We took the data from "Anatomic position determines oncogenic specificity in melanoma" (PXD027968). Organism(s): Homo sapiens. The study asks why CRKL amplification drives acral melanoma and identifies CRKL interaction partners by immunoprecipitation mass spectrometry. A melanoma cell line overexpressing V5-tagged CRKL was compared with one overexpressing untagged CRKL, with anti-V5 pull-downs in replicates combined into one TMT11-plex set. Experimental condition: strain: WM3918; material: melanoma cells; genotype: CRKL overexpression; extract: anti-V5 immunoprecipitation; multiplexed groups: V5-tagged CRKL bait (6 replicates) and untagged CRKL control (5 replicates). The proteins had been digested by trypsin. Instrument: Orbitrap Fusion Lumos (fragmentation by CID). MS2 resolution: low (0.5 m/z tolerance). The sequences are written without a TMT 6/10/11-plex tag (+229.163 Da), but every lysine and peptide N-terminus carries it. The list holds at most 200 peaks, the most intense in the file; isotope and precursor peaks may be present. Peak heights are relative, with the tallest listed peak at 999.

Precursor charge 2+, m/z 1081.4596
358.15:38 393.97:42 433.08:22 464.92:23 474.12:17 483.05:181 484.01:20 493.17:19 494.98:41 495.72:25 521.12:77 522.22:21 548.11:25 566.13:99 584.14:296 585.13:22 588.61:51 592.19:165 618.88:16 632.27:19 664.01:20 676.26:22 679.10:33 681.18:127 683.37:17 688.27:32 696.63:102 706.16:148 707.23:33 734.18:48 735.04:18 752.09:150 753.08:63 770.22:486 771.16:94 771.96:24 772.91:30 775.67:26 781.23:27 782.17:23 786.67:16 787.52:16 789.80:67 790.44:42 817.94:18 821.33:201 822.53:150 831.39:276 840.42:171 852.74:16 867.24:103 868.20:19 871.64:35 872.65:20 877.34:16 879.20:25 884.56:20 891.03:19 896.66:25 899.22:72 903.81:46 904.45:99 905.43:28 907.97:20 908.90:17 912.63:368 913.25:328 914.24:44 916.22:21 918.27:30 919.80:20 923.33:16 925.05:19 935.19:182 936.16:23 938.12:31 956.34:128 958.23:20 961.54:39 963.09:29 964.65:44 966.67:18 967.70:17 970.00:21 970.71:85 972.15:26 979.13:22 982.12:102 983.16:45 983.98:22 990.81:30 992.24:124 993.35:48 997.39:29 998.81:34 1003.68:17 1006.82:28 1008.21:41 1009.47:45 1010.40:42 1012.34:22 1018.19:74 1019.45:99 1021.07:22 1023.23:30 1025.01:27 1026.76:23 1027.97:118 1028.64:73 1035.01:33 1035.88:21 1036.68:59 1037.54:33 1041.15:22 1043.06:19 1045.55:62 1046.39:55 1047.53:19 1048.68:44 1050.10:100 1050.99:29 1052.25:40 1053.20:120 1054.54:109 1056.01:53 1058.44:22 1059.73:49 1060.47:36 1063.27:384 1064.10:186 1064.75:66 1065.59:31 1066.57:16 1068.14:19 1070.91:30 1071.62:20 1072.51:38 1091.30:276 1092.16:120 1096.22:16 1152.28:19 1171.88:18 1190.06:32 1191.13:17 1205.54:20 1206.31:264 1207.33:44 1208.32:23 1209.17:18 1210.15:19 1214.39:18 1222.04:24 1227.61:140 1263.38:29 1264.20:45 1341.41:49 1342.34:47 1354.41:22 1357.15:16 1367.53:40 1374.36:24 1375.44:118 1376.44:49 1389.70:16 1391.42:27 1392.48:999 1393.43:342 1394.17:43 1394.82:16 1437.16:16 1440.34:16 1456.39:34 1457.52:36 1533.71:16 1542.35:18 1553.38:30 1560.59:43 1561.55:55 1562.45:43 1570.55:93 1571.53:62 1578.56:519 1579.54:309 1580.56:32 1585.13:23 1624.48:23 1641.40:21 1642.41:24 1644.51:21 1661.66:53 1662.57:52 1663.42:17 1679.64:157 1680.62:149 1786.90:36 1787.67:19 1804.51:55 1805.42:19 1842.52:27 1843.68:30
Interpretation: QYANDNGVDGEWTYDDA
Est. probability: 0.99
Competing matches: n/a
Modified residues: only the fixed ones
Chemical formula: C90[13C]4H129N22[15N]O36
Monoisotopic mass: 2160.9075 Da
Mass error: -1.3 ppm
Explained intensity: 50%
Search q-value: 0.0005
Protein match: Immunoglobulin G-binding protein G (spg, P06654)
Organism: Streptococcus sp.
Neutral mass: 2160.905 Da
Cleavage: one end was not made by the enzyme
Order not fixed by the main ion series: Y14-A17
Interpreted peaks: b1+ (358.15), y4+ (483.05), y4+ isotope (484.01), b2+ (521.12), b2+ isotope (522.22), y5-H2O+ (566.13), y5+ (584.14), y5+ isotope (585.13), b3+ (592.19), b4-H2O+ (688.27), b4+ (706.16), b4+ isotope (707.23), y6-H2O+ (752.09), y6-H2O+ isotope (753.08), y6+ (770.22), y6+ isotope (771.16), b5+ (821.33), y7+ (899.22), b6-NH3+ (918.27), b6+ (935.19), b6+ isotope (936.16), y8+ (956.34), b7+ (992.24), b7+ isotope (993.35), y9-H2O+ (1053.20), b8+ (1091.30), b8+ isotope (1092.16), b9+ (1206.31), b9+ isotope (1207.33), b10+ (1263.38), y12+ (1341.41), y12+ isotope (1342.34), b11-NH3+ (1375.44), b11-NH3+ isotope (1376.44), b11+ (1392.48), b11+ isotope (1393.43), y13+ (1456.39), y13+ isotope (1457.52), b12-H2O+ (1560.59), b12-NH3+ (1561.55), b12-NH3+ isotope (1562.45), y14+ (1570.55), y14+ isotope (1571.53), b12+ (1578.56), b12+ isotope (1579.54), y15-NH3+ (1624.48), b13-H2O+ (1661.66), b13+ (1679.64), b13+ isotope (1680.62), y16+ (1804.51), y16+ isotope (1805.42)